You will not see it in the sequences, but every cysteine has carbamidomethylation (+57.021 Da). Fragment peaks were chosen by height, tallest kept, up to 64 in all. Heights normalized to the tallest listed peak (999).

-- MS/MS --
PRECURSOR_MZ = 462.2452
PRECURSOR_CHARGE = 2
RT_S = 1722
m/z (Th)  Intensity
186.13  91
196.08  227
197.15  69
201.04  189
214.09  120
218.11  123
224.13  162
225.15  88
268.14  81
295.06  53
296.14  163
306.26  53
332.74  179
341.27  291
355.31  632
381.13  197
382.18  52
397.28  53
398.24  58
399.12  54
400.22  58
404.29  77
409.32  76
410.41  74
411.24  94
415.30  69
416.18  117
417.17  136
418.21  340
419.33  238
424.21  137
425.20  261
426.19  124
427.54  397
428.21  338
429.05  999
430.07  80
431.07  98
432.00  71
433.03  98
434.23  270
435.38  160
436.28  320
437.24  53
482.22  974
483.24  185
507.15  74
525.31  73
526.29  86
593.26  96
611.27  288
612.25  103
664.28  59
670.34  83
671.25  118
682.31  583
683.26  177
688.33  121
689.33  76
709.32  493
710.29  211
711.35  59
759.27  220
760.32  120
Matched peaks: 482.22 = y4 | 682.31 = y6 | 611.27 = y5 | 425.20 = b4-NH3 | 759.27 = b7-H2O | 381.13 = y3 | 201.04 = y2-NH3 | 483.24 = y4 isotope | 683.26 = y6 isotope | 296.14 = b3-NH3 | 224.13 = b2-H2O | 424.21 = b4-H2O | 218.11 = y2 | 688.33 = b6-H2O | 214.09 = a2 | 612.25 = y5 isotope | 593.26 = y5-H2O | 526.29 = b5-NH3 | 525.31 = b5-H2O | 664.28 = y6-H2O | 398.24 = y7++ | 306.26 = y5++ | 295.06 = b3-H2O | 382.18 = y3 isotope
Putative IDs:
1) QLAETYAK - 99%
Modified residues: none
Monoisotopic mass: 922.4760 Da
Intensity explained: 38%
Backbone bonds with an ion: 6 of 7
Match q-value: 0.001
Protein: phosphopyruvate hydratase (TCDM_04067, V5BRU1)
Taxon: Trypanosoma cruzi
Observed mass: 922.476 Da

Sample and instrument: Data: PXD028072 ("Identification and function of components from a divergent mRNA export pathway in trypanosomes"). Species of origin: Trypanosoma cruzi Dm28c. Sample conditions: strain: Dm28c; genotype: wild type. Digested with trypsin. Instrument | LTQ Orbitrap XL ETD. Fragment masses are of low resolution, good to about 0.5 m/z.